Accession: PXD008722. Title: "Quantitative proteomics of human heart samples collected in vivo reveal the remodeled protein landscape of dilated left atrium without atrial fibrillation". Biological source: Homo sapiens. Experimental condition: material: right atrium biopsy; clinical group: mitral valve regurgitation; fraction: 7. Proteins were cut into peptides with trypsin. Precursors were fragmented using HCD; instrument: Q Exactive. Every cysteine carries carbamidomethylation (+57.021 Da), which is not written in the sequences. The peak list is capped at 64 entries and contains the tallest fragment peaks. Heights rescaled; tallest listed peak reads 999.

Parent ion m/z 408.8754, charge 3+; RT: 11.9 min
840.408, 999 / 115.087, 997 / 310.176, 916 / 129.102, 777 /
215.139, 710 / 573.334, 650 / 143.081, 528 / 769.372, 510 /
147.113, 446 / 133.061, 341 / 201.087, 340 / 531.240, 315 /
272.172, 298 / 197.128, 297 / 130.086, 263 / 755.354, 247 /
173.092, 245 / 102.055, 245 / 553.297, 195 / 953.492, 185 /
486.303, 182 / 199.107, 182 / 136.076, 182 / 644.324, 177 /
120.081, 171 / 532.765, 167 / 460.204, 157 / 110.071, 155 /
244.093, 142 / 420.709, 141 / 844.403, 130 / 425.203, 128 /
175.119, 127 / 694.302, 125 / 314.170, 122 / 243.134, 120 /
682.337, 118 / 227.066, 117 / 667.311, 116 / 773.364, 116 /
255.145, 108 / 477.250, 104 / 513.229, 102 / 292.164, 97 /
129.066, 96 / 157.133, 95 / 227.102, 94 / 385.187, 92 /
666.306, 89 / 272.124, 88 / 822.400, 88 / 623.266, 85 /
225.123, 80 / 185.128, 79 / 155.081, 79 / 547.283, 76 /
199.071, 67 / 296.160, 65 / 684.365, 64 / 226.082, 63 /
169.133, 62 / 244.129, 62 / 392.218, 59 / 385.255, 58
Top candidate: AAEIASEKDYK
P(correct): 0.99
Modified residues: none
Molecular formula: C53H85N13O20
Calculated mass: 1223.6034 Da
Explained intensity: 67%
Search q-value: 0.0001
Source protein: Nebulette (NEBL, O76041)
Position in protein: 477-487
Measured neutral mass: 1223.604 Da
Labelled peaks: 102.055: imm. E, 115.087: a2, 129.102: y1-H2O, 130.086: y1-NH3, 136.076: imm. Y, 143.081: b2, 147.113: y1, 157.133: int IA-CO, 173.092: int AE-CO, 185.128: int IA, 201.087: int AE, 215.139: int EI-CO, 225.123: int EI-H2O, 243.134: int EI, 244.129: a3, 272.124: b3, 292.164: y2-H2O, 296.160: int AEI-H2O, 310.176: y2, 314.170: int AEI, 385.187: y6++, 420.709: y7++, 425.203: y3, 460.204: int SEKD, 477.250: y8++, 531.240: b10-NH3++, 532.765: y9-H2O++, 553.297: y4, 682.337: y5, 769.372: y6, 822.400: y7-H2O, 840.408: y7, 953.492: y8